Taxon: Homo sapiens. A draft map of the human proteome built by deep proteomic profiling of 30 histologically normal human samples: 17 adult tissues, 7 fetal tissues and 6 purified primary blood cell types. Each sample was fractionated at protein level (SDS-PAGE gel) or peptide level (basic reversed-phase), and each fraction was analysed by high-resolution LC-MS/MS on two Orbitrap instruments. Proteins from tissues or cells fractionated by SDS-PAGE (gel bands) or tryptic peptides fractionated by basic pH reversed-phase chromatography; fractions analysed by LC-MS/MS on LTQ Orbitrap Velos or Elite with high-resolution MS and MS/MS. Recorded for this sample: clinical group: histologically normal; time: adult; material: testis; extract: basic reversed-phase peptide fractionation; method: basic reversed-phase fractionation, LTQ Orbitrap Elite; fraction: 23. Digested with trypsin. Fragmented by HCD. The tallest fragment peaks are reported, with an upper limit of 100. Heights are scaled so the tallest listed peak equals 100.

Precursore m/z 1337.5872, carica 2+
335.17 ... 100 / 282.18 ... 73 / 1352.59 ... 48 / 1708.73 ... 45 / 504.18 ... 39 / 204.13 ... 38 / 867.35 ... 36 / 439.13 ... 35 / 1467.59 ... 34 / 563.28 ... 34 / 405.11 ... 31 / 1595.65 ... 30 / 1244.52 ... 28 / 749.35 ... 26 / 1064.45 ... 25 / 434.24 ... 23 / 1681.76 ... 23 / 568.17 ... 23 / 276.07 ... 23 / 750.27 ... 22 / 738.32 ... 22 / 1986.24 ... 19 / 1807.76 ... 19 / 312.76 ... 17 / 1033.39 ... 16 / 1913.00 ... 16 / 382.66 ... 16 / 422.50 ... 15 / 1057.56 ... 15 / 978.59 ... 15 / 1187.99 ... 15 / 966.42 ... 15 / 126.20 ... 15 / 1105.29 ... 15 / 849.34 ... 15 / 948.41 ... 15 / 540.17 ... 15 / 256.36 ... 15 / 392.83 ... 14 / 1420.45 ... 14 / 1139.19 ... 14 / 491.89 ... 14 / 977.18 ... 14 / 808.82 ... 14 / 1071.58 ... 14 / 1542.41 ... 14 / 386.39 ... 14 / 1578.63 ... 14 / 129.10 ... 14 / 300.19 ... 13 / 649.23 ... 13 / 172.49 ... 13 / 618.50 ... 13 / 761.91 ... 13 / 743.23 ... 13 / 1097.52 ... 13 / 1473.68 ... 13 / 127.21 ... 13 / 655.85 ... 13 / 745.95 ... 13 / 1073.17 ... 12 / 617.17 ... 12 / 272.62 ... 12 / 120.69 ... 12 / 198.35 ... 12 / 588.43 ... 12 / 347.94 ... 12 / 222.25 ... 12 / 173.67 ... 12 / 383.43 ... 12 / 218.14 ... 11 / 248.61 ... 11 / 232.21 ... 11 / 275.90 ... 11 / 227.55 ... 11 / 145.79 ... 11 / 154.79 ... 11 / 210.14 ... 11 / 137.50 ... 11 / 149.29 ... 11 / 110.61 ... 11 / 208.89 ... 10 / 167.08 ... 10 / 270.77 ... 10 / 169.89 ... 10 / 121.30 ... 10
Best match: VSLYC(cam)DEVLQDC(cam)KAEDADEVMGK [99%]
Elemental formula: C110H176N28O43S3
Calculated monoisotopic mass: 2673.1608 Da
Precursor mass error: -0.4 ppm
Intensity explained: 52%
Protein: Testicular spindle-associated protein SHCBP1L (SHCBP1L, Q9BZQ2)
Assignments:
mz,ion
129.10,y1-H2O
204.13,y2
276.07,internal-C(cam)D
282.18,b3-H2O
300.19,b3
335.17,y3
405.11,internal-C(cam)DE
434.24,y4
439.13,internal-YC(cam)D
504.18,internal-C(cam)DEV
563.28,y5
568.17,internal-YC(cam)DE
738.32,b6
749.35,y7
849.34,b7-H2O
867.35,b7
948.41,b8-H2O
966.42,b8
1064.45,y10
1187.99,y20 2+
1244.52,y21 2+
1352.59,y12
1467.59,y13
1578.63,y14-NH3
1595.65,y14
1681.76,b14
1708.73,y15